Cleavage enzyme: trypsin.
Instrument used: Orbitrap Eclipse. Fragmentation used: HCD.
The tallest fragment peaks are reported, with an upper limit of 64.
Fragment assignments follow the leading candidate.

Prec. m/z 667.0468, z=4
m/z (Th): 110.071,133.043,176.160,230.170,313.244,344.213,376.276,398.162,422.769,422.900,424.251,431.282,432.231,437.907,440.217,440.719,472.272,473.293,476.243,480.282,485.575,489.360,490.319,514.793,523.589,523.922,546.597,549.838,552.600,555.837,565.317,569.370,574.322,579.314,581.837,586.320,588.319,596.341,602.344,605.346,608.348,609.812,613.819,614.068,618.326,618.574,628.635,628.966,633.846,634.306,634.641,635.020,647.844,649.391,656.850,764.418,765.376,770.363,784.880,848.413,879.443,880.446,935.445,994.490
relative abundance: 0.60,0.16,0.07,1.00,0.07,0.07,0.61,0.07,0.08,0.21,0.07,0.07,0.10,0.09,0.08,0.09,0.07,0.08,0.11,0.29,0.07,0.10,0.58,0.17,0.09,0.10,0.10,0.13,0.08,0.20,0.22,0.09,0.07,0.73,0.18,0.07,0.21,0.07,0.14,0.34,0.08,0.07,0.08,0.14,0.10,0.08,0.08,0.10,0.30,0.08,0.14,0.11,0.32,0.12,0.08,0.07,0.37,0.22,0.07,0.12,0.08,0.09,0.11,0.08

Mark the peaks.
376.276: y1, 490.319: y2, 605.346: y3, 765.376: y4, 422.769: b3++, 480.282: b4++, 473.293: y2-NH3, 588.319: y3-NH3, 848.413: y5-CH4SO, 935.445: y6-CH4SO, 514.793: b5-H3PO4++, 579.314: b6-H3PO4++, 647.844: b7-H3PO4++, 784.880: b9-H3PO4++, 110.071: imm(H), 133.043: imm(C(cam)), 230.170: whole tag

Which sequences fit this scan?
1. [+229.1629]-QK[+229.1629]EDS[+79.9663]EHC[+57.0215]NSM[+15.9949]C[+57.0215]DNK[+229.1629] - 0.99

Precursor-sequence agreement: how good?
The expected m/z is 667.0470, making the error -0.3 ppm.

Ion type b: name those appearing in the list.
b3 and b4.

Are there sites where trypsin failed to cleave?
Missed cleavage count: 1; located after K2.